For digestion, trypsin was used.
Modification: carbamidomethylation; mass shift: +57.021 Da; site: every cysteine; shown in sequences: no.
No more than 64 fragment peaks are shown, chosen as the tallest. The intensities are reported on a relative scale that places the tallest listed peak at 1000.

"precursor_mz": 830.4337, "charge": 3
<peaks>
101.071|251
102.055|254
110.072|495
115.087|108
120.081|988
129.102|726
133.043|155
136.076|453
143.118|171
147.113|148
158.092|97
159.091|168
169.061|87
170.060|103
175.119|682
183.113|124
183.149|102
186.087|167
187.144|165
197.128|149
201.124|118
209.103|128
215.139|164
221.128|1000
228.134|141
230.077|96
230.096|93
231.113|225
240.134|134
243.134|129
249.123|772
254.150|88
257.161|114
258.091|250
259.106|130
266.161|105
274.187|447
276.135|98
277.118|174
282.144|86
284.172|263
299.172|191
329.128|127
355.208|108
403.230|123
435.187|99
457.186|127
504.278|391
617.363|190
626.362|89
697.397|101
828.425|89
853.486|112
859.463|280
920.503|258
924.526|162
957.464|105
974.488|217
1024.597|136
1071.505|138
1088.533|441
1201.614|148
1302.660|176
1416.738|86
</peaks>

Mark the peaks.
101.071 immonium Q | 102.055 immonium E | 120.081 immonium F | 158.092 y1-NH3 | 175.119 y1 | 186.087 internal-GQ | 187.144 internal-LT-CO | 197.128 internal-LT-H2O | 215.139 internal-LT | 221.128 a2 | 228.134 internal-LN | 230.077 internal-ND | 231.113 b2-H2O | 243.134 internal-LE | 249.123 b2 | 257.161 y2-NH3 | 259.106 internal-FE-H2O | 274.187 y2 | 277.118 internal-FE | 299.172 internal-LGQ | 403.230 y3 | 435.187 b4 | 504.278 y4 | 617.363 y5 | 828.425 b8-H2O | 859.463 y7 | 957.464 b9-H2O | 974.488 y8 | 1071.505 y9-NH3 | 1088.533 y9 | 1201.614 y10 | 1302.660 y11

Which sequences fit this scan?
TFEGLGQLEVLTLNDNQITEVR - 99%

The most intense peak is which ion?
Peak at m/z 221.128, assigned a2: the first 2 residues (TF), charge 1+, minus CO.